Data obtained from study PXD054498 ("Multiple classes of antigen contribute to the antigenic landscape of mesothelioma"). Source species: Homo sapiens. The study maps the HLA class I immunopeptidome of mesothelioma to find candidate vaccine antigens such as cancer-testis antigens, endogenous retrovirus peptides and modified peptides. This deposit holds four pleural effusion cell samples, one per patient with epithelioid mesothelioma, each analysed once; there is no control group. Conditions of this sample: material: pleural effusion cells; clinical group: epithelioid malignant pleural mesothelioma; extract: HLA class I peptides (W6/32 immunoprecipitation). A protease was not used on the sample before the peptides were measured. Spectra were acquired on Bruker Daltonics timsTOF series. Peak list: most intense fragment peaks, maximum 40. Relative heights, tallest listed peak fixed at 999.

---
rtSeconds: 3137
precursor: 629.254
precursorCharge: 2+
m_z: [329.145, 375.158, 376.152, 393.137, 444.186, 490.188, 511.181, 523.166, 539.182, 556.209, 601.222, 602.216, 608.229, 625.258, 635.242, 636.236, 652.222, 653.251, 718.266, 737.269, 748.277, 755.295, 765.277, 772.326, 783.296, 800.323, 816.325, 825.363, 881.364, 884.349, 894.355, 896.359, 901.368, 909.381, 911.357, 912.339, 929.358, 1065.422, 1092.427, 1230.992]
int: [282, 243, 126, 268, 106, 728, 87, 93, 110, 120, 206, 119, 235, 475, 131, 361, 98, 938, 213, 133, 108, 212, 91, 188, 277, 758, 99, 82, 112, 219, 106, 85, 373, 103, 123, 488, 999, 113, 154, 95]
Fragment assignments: 329.145 = y2 +YF; 375.158 = b3 +PYN; 490.188 = b4 +D; 653.251 = b5 +Y; 800.323 = b6 +F; 929.358 = b7 +E; 1092.427 = b8 +Y; 635.242 = b5-H2O; 636.236 = b5-NH3; 783.296 = b6-NH3; 911.357 = b7-H2O; 912.339 = b7-NH3; 625.258 = a5; 772.326 = a6; 901.368 = a7; 393.137 = internal YND
Plausible peptides:
1. PYNDYFEYF (prob. 0.99)
Formula: C63H72N10O18
Theoretical neutral mass: 1256.5026 Da
Intensity explained: 69%
Backbone bonds with an ion: 6 of 8
Order taken from the database: P1-N3